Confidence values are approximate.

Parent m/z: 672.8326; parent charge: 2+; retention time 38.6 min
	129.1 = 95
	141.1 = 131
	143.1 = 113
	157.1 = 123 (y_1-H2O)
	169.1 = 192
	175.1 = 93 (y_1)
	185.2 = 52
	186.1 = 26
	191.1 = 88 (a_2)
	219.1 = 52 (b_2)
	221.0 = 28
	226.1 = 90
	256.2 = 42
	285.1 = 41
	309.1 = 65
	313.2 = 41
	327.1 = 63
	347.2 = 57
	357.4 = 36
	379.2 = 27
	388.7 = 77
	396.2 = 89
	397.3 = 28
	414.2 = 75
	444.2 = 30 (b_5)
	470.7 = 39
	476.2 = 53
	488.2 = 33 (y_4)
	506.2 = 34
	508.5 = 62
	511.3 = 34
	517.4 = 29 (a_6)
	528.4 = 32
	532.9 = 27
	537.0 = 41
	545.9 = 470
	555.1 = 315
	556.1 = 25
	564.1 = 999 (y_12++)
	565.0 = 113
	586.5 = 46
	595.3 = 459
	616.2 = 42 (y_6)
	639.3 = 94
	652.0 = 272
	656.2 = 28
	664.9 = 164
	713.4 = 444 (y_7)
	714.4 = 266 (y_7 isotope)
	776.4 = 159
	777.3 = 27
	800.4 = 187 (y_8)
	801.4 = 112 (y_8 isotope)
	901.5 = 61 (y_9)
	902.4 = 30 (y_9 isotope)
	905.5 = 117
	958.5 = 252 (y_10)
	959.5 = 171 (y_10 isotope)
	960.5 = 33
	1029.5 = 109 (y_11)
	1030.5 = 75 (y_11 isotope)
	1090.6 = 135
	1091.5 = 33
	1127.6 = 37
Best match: SMPAGTSPGAALER
Confidence: firm, 99%
Also possible: none found
Molecular formula: C55H93N17O20S
Monoisotopic mass: 1343.6503 Da
Explained intensity: 43%
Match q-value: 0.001
Neutral mass: 1343.651 Da
Order not shown by the fragments: S1-M2, G9-A10, A11-E13

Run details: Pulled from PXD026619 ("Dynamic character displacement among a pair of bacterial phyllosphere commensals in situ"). Species in the dataset: Rhizobium sp. Leaf68 and Sphingomonas sp. Leaf257. Digestion enzyme: trypsin. Acquisition details: instrument Orbitrap Fusion, fragmentation HCD. MS2 resolution: low (0.5 m/z tolerance).